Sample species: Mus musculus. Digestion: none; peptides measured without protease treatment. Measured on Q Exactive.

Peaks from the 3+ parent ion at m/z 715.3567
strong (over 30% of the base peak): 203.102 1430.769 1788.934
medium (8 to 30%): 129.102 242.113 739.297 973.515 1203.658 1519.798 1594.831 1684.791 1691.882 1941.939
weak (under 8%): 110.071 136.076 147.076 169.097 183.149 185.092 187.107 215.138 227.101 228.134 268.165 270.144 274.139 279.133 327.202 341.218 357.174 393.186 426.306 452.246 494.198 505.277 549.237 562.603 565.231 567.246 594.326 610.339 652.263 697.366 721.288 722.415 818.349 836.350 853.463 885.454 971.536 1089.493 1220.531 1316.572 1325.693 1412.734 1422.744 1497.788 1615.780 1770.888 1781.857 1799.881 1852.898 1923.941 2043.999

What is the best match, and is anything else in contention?
GDPSHASSPPGVMKPLGPSAAPS
Confidence in the match: 0.90

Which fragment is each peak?
110.071 [immonium H], 185.092 [y2-H2O], 203.102 [y2], 242.113 [a3], 268.165 [internal-PLG], 274.139 [y3], 393.186 [internal-PSHA], 452.246 [internal-PLGPS], 494.198 [b5], 565.231 [b6], 567.246 [internal-PSHASS], 610.339 [internal-PPGVMK], 652.263 [b7], 721.288 [b8-H2O], 739.297 [b8], 836.350 [b9], 885.454 [y19-H2O 2+], 1089.493 [b12], 1220.531 [b13], 1615.780 [b17], 1770.888 [y19-NH3], 1781.857 [b19-H2O], 1799.881 [b19], 1852.898 [b20-H2O], 1923.941 [b21-H2O], 1941.939 [b21]

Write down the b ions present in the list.
b5, b6, b7, b8, b9, b12, b13, b17, b19 and b21.